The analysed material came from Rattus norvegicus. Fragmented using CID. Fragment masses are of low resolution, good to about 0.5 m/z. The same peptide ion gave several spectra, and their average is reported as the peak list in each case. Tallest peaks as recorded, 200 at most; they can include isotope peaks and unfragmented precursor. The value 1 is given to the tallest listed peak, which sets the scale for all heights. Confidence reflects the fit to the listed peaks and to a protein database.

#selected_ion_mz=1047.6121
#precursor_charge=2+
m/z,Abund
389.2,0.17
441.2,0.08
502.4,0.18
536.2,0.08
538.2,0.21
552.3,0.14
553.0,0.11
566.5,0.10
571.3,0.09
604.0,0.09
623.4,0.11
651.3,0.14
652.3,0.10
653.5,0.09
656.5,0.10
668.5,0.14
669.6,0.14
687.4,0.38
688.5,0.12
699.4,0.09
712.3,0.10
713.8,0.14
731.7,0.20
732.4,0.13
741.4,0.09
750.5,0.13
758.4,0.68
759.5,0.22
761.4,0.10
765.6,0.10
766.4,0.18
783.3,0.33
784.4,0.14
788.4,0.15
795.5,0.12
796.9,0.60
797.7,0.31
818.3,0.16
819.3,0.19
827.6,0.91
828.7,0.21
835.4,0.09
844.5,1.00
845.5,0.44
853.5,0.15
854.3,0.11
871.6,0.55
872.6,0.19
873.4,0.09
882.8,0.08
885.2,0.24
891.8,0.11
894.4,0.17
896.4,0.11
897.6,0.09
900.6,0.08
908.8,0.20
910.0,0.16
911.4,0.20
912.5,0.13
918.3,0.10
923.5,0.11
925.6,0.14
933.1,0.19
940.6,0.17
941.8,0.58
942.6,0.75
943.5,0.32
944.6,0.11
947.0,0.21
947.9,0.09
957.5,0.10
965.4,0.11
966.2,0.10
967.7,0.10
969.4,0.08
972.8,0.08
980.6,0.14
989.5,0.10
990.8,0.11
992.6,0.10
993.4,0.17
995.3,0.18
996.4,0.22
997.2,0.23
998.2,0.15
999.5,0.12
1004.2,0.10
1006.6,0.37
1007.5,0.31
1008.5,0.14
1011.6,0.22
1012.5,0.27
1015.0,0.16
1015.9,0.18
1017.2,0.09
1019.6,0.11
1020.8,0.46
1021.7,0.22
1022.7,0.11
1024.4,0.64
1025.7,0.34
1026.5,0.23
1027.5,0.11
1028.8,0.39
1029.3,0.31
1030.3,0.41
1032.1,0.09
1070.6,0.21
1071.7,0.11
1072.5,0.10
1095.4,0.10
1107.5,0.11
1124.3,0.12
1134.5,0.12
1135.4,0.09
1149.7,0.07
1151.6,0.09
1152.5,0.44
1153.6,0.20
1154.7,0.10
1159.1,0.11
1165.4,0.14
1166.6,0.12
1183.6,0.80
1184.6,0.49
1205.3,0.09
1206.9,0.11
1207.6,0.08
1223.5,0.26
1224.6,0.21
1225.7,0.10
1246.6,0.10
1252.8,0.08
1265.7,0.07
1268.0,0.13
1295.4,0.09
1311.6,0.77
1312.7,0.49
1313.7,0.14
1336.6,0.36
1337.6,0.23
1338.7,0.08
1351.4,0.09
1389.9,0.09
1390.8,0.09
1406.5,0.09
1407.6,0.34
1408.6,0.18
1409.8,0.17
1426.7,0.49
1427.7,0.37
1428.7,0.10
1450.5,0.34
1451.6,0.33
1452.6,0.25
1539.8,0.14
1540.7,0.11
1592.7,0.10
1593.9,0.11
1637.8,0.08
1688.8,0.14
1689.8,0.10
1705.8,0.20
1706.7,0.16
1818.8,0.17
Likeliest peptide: VLLDNLDKLQALANALLEK
Confidence in the match: 99%
Alternatives: nothing close
Mods: none
Formula: C94H164N24O29
Theoretical neutral mass: 2093.2096 Da
Protein match: Mitochondrial inner membrane m-AAA protease component paraplegin (Spg7, Q7TT47)
Protein positions: 717-735
Organism: Rattus norvegicus
Residues the ladder does not order: V1-L2, L3-D4, N14-A15, L17-K19
Interpreted peaks: 389.2 (y3) | 441.2 (b4) | 502.4 (y4) | 538.2 (b5-NH3) | 651.3 (b6-NH3) | 687.4 (y6) | 688.5 (y6 13C) | 758.4 (y7) | 759.5 (y7 13C) | 766.4 (b7-NH3) | 783.3 (b7) | 784.4 (b7 13C) | 796.9 (b15(2+)) | 827.6 (y15(2+)) | 871.6 (y8) | 872.6 (y8 13C) | 894.4 (b8-NH3) | 911.4 (b8) | 912.5 (b8 13C) | 941.8 (y17(2+)) | 942.6 (y9) | 943.5 (y9 13C) | 1024.4 (b9) | 1070.6 (y10) | 1071.7 (y10 13C) | 1134.5 (b10-H2O) | 1135.4 (b10-H2O 13C) | 1152.5 (b10) | 1153.6 (b10 13C) | 1183.6 (y11) | 1184.6 (y11 13C) | 1223.5 (b11) | 1224.6 (b11 13C) | 1311.6 (y12) | 1312.7 (y12 13C) | 1336.6 (b12) | 1337.6 (b12 13C) | 1407.6 (b13) | 1408.6 (b13 13C) | 1426.7 (y13) | 1427.7 (y13 13C) | 1539.8 (y14) | 1540.7 (y14 13C) | 1592.7 (b15) | 1688.8 (b16-NH3) | 1689.8 (b16-NH3 13C) | 1705.8 (b16) | 1706.7 (b16 13C)